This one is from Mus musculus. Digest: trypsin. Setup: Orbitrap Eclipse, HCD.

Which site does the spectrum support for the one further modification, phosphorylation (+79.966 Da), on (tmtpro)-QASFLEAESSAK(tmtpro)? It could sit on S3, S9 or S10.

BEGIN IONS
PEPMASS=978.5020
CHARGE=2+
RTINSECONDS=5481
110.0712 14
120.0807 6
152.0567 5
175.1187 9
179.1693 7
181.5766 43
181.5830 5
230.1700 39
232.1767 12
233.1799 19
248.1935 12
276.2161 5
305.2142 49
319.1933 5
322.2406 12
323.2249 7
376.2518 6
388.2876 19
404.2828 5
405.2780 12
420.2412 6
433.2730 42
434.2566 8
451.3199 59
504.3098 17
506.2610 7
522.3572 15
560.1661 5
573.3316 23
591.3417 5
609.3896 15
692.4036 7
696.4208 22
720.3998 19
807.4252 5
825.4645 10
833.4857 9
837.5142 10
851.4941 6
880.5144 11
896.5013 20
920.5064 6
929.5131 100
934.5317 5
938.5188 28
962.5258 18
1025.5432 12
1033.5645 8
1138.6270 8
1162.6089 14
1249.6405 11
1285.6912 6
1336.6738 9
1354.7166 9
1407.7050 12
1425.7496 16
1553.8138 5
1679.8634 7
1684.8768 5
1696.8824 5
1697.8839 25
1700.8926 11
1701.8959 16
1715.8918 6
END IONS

The peptide is (tmtpro)-QAS(ph)FLEAESSAK(tmtpro), with the modification on S3. The ions y4 at 696.4208, y6 at 896.5013 and y7 at 1025.5432 fit S3 and not S9. The ions y3 at 609.3896, y4 at 696.4208 and y6 at 896.5013 fit S3 and not S10.

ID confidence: 99%
Fragment matches: 929.5131: precursor-H3PO4++ | 451.3199: y1 | 305.2142: whole tag | 433.2730: b1 | 573.3316: b3-H3PO4 | 696.4208: y4 | 896.5013: y6 | 720.3998: b4-H3PO4 | 962.5258: b6-H3PO4 | 504.3098: b2 | 1425.7496: y11-H3PO4 | 522.3572: y2 | 609.3896: y3 | 1162.6089: b8-H3PO4 | 405.2780: a1 | 1407.7050: b11-H3PO4 | 1025.5432: y7 | 1249.6405: b9-H3PO4 | 825.4645: y5 | 1354.7166: y10-H3PO4 | 833.4857: b5-H3PO4 | 1336.6738: b10-H3PO4 | 1033.5645: b7-H3PO4 | 1138.6270: y8 | 1285.6912: y9 | 120.0807: imm(F)